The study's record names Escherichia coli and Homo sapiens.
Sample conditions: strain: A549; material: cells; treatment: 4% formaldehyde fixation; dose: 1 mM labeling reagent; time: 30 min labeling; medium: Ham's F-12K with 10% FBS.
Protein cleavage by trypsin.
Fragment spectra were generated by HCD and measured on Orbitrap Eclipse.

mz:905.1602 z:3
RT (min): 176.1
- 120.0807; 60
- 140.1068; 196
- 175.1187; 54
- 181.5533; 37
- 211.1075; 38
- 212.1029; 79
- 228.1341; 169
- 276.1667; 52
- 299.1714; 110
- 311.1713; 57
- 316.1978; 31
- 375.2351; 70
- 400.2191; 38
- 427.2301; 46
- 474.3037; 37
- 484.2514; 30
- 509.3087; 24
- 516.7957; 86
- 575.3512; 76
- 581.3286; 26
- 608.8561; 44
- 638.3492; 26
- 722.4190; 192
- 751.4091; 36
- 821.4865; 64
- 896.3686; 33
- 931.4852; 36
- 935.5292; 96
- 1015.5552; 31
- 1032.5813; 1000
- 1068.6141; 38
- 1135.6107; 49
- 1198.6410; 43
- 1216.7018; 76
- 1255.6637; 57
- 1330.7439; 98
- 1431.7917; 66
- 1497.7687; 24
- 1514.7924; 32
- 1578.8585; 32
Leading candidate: VQAQGPGLK[+56.0262]EAFTNK[+56.0262]PNVFTVVTR, highly likely, 90%
PTMs: propionylation on K9 and propionylation on K15 | Elemental formula: C123H197N33O36 | Monoisotopic mass: 2712.4599 Da | Intensity explained: 84% | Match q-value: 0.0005 | Species: Homo sapiens
Annotated peaks:
- 120.0807; 60 imm(F)
- 140.1068; 196 n/a
- 175.1187; 54 y1
- 181.5533; 37 n/a
- 211.1075; 38 b2-NH3
- 212.1029; 79 int(PN)
- 228.1341; 169 b2
- 276.1667; 52 y2
- 299.1714; 110 b3
- 311.1713; 57 int(PNV)
- 316.1978; 31 n/a
- 375.2351; 70 y3
- 400.2191; 38 int(TNK[+56.0262])
- 427.2301; 46 b4
- 474.3037; 37 y4
- 484.2514; 30 b5
- 509.3087; 24 n/a
- 516.7957; 86 y9^2
- 575.3512; 76 y5
- 581.3286; 26 int(PGLK[+56.0262]E)
- 608.8561; 44 y10^2
- 638.3492; 26 n/a
- 722.4190; 192 y6
- 751.4091; 36 b8
- 821.4865; 64 y7
- 896.3686; 33 n/a
- 931.4852; 36 n/a
- 935.5292; 96 b9
- 1015.5552; 31 y9-NH3
- 1032.5813; 1000 y9
- 1068.6141; 38 n/a
- 1135.6107; 49 b11
- 1198.6410; 43 n/a
- 1216.7018; 76 y10
- 1255.6637; 57 n/a
- 1330.7439; 98 y11
- 1431.7917; 66 y12
- 1497.7687; 24 b14
- 1514.7924; 32 n/a
- 1578.8585; 32 y13